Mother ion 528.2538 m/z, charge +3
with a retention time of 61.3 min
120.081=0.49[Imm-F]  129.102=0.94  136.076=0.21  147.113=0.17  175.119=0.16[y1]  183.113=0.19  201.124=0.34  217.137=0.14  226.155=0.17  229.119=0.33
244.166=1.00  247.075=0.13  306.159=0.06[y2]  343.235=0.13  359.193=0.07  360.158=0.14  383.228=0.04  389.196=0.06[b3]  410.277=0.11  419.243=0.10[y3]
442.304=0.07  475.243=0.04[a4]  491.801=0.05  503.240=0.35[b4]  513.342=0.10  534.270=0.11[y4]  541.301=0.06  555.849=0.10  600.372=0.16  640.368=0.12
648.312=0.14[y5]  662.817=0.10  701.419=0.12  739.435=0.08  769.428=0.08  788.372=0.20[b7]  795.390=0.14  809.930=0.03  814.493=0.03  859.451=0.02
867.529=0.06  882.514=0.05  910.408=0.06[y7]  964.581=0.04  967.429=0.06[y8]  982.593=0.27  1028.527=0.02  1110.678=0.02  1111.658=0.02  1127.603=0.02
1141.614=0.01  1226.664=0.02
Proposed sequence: RTMNLGDFNDIMR
Assignment confidence: firm
Mods: none | Theoretical neutral mass: 1581.7392 Da | Mass error: +0.2 ppm | Cleavages seen: 10 of 12 | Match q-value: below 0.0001 | Protein's organism: Mus musculus | Observed mass: 1581.740 Da | Order taken from the database: R1-M3
Likely also present: LDMIKPALTSAVVPK, 3+, precursor 528.31. Ions: 147.113 y1, 229.119 b2, 244.166 y2, 343.235 y3, 360.158 b3, 442.304 y4, 513.342 y5, 600.372 y6, 701.419 y7, 769.428 b7, 882.514 b8, 982.593 y10

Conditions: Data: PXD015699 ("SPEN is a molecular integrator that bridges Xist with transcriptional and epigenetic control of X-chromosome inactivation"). The sample is from Mus musculus. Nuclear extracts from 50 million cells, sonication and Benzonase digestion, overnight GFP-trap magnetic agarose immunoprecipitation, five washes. The sample: material: nuclear extract; extract: GFP-trap immunoprecipitate. Proteolytic enzyme: trypsin. Peptides were fragmented with HCD and the spectra were recorded on Q Exactive HF-X.